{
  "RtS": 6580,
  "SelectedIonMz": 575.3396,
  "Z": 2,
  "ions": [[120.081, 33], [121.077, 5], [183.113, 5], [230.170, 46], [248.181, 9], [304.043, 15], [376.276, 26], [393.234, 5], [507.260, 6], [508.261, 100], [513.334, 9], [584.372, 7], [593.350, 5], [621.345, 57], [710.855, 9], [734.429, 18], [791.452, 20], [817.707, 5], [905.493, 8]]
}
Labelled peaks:
  393.234 b1 +(tmt)-Y
  508.261 b2 +D
  621.345 b3 +I
  734.429 b4 +I
  791.452 b5 +G
  905.493 b6 +N
  593.350 a3
  230.170 whole tag
Rank 1: (tmt)-YDIIGNIL
Posterior probability: 99%
Other possibilities: -
Modifications: a TMT 6/10/11-plex tag on the N-terminus; Elemental formula: C51[13C]4H89N10[15N]O15; Mass error: +0.2 ppm; Cleavages seen: 6 of 7; From protein: Neutrophilic granule protein (Ngp, O08692); Position in protein: 157-164; Precursor neutral mass: 1148.665 Da

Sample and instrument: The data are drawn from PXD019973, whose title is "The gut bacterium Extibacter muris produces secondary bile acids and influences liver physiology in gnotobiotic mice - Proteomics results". The biological material was derived from Mus musculus. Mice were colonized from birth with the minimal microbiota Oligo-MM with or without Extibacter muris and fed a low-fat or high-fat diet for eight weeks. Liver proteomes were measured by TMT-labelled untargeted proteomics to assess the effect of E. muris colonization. Sample details: material: liver. Cleavage enzyme: trypsin. Data acquired on Q Exactive HF.